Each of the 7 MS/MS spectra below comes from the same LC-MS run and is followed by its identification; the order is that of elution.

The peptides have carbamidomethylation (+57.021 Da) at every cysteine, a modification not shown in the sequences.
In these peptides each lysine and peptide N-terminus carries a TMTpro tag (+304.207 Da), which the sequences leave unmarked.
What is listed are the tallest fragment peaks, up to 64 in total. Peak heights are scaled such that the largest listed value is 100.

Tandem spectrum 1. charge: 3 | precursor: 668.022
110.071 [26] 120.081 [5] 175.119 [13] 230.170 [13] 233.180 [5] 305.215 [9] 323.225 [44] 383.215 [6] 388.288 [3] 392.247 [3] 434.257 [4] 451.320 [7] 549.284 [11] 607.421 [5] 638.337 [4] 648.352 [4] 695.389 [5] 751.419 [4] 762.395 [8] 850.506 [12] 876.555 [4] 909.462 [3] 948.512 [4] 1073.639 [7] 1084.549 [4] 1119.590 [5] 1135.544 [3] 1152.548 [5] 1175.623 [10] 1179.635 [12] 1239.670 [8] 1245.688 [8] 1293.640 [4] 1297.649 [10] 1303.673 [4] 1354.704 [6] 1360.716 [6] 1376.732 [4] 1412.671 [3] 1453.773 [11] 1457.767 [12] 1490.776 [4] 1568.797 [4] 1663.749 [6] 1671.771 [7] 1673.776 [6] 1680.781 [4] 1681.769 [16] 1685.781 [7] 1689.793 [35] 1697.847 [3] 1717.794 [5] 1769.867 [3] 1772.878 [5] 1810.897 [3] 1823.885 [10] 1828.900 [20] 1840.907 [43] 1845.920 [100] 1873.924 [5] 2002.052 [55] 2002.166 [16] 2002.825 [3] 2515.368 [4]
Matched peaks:
- y(1) +R, 175.119
- y(2) +K, 607.421
- y(4) +NE, 850.506
- y(8), 1354.704
- y(9) +V, 1453.773
- y(10) +D, 1568.797
- b(1) +E, 434.257
- b(2) +D, 549.284
- b(3) +V, 648.352
- b(4) +N, 762.395
- b(5) +F, 909.462
- b(7) +QD, 1152.548
- y(5)-NH3, 948.512
- b(10)-NH3, 1810.897
- p, 2002.052
- imm F, 120.081
- cleaved tag, 305.215
Peptide candidates:
1) EDVNFQDNEKR - 90%

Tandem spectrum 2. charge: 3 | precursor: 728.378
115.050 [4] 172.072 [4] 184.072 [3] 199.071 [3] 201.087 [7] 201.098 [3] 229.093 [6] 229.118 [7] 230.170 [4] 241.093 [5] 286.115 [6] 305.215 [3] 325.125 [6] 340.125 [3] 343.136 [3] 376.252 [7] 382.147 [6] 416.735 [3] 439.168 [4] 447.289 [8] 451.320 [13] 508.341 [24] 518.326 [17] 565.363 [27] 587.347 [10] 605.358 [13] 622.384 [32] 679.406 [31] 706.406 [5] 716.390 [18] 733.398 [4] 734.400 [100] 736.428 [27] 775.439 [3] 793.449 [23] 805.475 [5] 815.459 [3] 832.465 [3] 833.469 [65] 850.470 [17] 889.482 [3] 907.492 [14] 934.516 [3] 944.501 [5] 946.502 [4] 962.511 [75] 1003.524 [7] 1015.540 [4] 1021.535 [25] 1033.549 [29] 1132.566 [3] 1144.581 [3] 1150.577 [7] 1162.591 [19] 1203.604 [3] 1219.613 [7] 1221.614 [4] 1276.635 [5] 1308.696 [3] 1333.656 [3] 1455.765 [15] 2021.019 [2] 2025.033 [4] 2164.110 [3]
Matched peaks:
- y(1) +K, 451.320
- y(2) +G, 508.341
- y(3) +G, 565.363
- y(4) +G, 622.384
- y(5) +G, 679.406
- y(6) +G, 736.428
- y(7) +G, 793.449
- y(8) +G, 850.470
- y(9) +G, 907.492
- y(11) +GG, 1021.535
- y(12) +E, 1150.577
- y(13) +A, 1221.614
- b(1) +A, 376.252
- b(2) +A, 447.289
- b(3) +A, 518.326
- b(4) +S, 605.358
- b(5) +E, 734.400
- b(6) +V, 833.469
- b(7) +E, 962.511
- b(8) +A, 1033.549
- b(9) +E, 1162.591
- b(10) +G, 1219.613
- b(11) +G, 1276.635
- b(12) +G, 1333.656
- y(12)-H2O, 1132.566
- y(13)-H2O, 1203.604
- b(4)-H2O, 587.347
- b(5)-H2O, 716.390
- b(6)-H2O, 815.459
- b(7)-H2O, 944.501
- b(8)-H2O, 1015.540
- b(9)-H2O, 1144.581
- a(5), 706.406
- a(6), 805.475
- a(7), 934.516
- internal GG, 115.050
- internal GGG, 172.072
- internal EA, 201.087
- internal GGGG, 229.093
- internal EV, 229.118
- cleaved tag, 305.215
Peptide candidates:
1) AAASEVEAEGGGGGGGGGGK - 99%

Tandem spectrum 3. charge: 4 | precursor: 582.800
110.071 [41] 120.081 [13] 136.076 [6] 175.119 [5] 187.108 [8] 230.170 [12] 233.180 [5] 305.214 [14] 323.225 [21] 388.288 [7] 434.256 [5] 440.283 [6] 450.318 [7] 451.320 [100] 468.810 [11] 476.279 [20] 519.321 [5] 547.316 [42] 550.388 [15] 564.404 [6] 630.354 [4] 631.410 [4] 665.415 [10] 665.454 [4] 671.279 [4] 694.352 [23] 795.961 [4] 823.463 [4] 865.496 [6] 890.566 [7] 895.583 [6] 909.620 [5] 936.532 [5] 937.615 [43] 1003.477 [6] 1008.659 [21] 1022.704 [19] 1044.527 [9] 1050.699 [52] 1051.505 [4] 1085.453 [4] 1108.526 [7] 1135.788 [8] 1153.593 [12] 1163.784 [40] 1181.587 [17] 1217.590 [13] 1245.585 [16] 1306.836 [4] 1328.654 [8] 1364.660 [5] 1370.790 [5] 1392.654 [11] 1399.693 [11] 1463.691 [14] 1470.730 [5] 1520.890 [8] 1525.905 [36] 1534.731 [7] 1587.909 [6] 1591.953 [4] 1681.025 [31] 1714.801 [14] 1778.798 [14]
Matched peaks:
- y(1) +K, 451.320
- y(2) +V, 550.388
- y(3) +D, 665.415
- y(5) +AE, 865.496
- y(6) +A, 936.532
- b(2) +GN, 476.279
- b(3) +A, 547.316
- b(4) +M(ox), 694.352
- b(7) +VEE, 1051.505
- b(8) +G, 1108.526
- b(9) +H, 1245.585
- b(10) +F, 1392.654
- b(11) +A, 1463.691
- b(12) +A, 1534.731
- b(14) +ED, 1778.798
- b(4)-CH4SO, 630.354
- b(8)-CH4SO, 1044.527
- b(9)-CH4SO, 1181.587
- b(10)-CH4SO, 1328.654
- b(11)-CH4SO, 1399.693
- b(12)-CH4SO, 1470.730
- b(14)-CH4SO, 1714.801
- a(3), 519.321
- a(9), 1217.590
- a(10), 1364.660
- imm H, 110.071
- imm F, 120.081
- cleaved tag, 305.214
Peptide candidates:
1) GNAM(ox)VEEGHFAAEDVK - 99%

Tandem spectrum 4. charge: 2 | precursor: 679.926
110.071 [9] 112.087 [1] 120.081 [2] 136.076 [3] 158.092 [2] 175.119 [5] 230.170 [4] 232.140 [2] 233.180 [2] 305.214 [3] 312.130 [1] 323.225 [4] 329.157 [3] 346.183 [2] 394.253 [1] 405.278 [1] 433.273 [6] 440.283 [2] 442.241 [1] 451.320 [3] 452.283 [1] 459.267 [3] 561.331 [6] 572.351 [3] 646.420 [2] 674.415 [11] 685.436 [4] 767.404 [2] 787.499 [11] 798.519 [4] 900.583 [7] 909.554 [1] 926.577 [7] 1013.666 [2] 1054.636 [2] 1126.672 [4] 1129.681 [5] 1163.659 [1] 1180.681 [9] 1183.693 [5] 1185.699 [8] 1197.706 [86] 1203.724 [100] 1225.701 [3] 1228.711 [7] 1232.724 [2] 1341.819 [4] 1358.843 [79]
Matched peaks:
- y(1) +R, 175.119
- y(2) +G, 232.140
- y(3) +N, 346.183
- y(4) +L, 459.267
- y(5) +L, 572.351
- y(6) +L, 685.436
- y(7) +L, 798.519
- y(8) +Q, 926.577
- b(1) +Q, 433.273
- b(2) +Q, 561.331
- b(3) +L, 674.415
- b(4) +L, 787.499
- b(5) +L, 900.583
- b(6) +L, 1013.666
- y(1)-NH3, 158.092
- y(3)-NH3, 329.157
- y(4)-NH3, 442.241
- y(8)-NH3, 909.554
- a(1), 405.278
- a(3), 646.420
- p, 1358.843
- imm R-NH3, 112.087
- cleaved tag, 305.214
Peptide candidates:
1) QQLLLLNGR - 99%

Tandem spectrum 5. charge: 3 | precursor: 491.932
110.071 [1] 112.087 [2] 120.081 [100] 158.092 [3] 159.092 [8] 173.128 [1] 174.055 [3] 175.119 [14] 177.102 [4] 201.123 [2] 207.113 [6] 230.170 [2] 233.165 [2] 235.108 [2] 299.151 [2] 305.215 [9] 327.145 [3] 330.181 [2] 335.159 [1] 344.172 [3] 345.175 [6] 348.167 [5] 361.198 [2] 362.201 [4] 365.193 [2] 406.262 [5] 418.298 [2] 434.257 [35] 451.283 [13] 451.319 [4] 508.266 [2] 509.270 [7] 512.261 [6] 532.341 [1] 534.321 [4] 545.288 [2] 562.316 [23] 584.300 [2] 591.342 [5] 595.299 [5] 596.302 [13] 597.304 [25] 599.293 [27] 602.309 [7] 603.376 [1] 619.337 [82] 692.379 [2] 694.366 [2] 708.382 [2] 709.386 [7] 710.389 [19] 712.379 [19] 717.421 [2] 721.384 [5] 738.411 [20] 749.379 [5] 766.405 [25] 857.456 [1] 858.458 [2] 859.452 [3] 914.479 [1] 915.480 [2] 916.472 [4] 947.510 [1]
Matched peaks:
- y(1) +R, 175.119
- y(2) +W, 361.198
- y(3) +F, 508.266
- y(4) +S, 595.299
- y(5) +L, 708.382
- b(1) +E, 434.257
- b(2) +Q, 562.316
- b(3) +G, 619.337
- b(4) +F, 766.405
- y(1)-NH3, 158.092
- y(2)-NH3, 344.172
- y(8)-NH3++, 512.261
- b(2)-NH3, 545.288
- b(3)-NH3, 602.309
- b(4)-NH3, 749.379
- a(1), 406.262
- a(2), 534.321
- a(3), 591.342
- a(4), 738.411
- internal LS-CO, 173.128
- internal LS, 201.123
- internal SF-CO, 207.113
- internal SF, 235.108
- imm R-NH3, 112.087
- imm F, 120.081
- imm W, 159.092
- cleaved tag, 305.215
Peptide candidates:
1) EQGFLSFWR - 99%

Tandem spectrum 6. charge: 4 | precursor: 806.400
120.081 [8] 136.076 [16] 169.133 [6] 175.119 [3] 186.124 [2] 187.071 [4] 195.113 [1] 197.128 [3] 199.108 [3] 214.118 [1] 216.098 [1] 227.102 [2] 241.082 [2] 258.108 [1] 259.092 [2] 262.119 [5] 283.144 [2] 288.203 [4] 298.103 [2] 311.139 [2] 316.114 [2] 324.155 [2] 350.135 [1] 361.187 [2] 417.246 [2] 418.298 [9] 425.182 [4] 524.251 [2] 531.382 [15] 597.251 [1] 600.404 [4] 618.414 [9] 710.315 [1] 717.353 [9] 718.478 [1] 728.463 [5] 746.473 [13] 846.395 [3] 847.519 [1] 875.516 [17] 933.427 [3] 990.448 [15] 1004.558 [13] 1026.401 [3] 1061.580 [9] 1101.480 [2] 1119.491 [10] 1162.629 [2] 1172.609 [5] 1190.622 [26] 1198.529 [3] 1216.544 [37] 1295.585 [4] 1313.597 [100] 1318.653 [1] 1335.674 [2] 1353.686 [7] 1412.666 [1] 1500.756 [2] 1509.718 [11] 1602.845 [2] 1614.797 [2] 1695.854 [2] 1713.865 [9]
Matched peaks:
- y(1) +R, 175.119
- y(2) +L, 288.203
- y(3) +E, 417.246
- y(6) +GNE, 717.353
- y(7) +E, 846.395
- y(8) +S, 933.427
- y(9) +G, 990.448
- y(10) +E, 1119.491
- y(11) +P, 1216.544
- y(12) +P, 1313.597
- y(13) +V, 1412.666
- y(14) +P, 1509.718
- b(1) +L, 418.298
- b(2) +L, 531.382
- b(3) +S, 618.414
- b(4) +Q, 746.473
- b(5) +E, 875.516
- b(6) +E, 1004.558
- b(7) +G, 1061.580
- b(8) +E, 1190.622
- b(9) +Y, 1353.686
- b(10) +F, 1500.756
- b(11) +N, 1614.797
- b(12) +V, 1713.865
- y(10)-H2O, 1101.480
- y(11)-H2O, 1198.529
- y(12)-H2O, 1295.585
- b(3)-H2O, 600.404
- b(4)-H2O, 728.463
- b(8)-H2O, 1172.609
- b(9)-H2O, 1335.674
- b(12)-H2O, 1695.854
- a(4), 718.478
- a(5), 847.519
- a(8), 1162.629
- internal VP-CO, 169.133
- internal NV-CO, 186.124
- internal EG, 187.071
- internal PP, 195.113
- internal VP, 197.128
- internal PE-CO, 199.108
- internal NV, 214.118
- internal SQ, 216.098
- internal PE, 227.102
- internal EE-H2O, 241.082
- internal QE, 258.108
- internal EE, 259.092
- internal FN, 262.119
- internal YF-CO, 283.144
- internal EEG-H2O, 298.103
- internal YF, 311.139
- internal EEG, 316.114
- internal PPE, 324.155
- internal GEY, 350.135
- internal FNV, 361.187
- internal YFN, 425.182
- internal YFNV, 524.251
- internal PPEGSE, 597.251
- imm F, 120.081
- imm Y, 136.076
Peptide candidates:
1) LLSQEEGEYFNVPVPPEGSEGNEELR - 99%

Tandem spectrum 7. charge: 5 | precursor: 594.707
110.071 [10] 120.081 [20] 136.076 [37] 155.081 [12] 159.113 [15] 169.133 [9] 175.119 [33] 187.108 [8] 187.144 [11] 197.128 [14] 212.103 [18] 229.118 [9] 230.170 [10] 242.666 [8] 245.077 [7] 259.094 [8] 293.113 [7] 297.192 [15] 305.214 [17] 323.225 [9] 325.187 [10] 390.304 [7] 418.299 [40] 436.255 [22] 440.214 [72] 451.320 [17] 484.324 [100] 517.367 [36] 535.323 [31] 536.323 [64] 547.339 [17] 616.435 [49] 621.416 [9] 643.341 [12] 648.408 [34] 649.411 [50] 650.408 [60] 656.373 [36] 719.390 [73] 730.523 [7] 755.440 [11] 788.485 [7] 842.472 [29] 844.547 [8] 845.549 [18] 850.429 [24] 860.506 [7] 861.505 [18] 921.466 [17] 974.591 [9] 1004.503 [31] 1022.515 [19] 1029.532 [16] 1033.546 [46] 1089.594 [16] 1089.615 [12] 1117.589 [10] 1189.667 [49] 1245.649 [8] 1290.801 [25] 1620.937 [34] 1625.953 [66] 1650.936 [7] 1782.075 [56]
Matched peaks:
- y(1) +R, 175.119
- y(4) +PVL, 484.324
- y(4)++, 242.666
- y(6) +GD, 656.373
- y(7) +V, 755.440
- y(8) +S, 842.472
- b(1) +L, 418.299
- b(2) +E, 547.339
- b(4) +GD, 719.390
- b(5) +M, 850.429
- b(6) +A, 921.466
- b(7) +T, 1022.515
- b(7)-H2O, 1004.503
- b(8)-H2O, 1117.589
- b(9)-H2O, 1245.649
- a(1), 390.304
- imm Y, 136.076
- cleaved tag, 305.214
Peptide candidates:
1) LEGDMATIQVYEETSGVSVGDPVLR - 90%

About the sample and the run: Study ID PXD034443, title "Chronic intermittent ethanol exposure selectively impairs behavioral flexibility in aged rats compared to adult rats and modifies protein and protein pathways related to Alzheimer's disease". The sample was obtained from Rattus norvegicus. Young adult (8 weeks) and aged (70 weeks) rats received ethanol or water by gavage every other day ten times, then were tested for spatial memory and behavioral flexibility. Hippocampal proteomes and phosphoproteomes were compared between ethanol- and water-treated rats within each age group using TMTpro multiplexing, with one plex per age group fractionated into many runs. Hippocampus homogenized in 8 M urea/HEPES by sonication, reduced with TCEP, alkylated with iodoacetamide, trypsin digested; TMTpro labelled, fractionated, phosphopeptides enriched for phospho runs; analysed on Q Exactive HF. Sample conditions: material: hippocampus; time: young adult (8 weeks old at start); tmt mix: ethanol gavage and water gavage rats; fraction: 14. Digestion: trypsin. These spectra were measured on Q Exactive HF.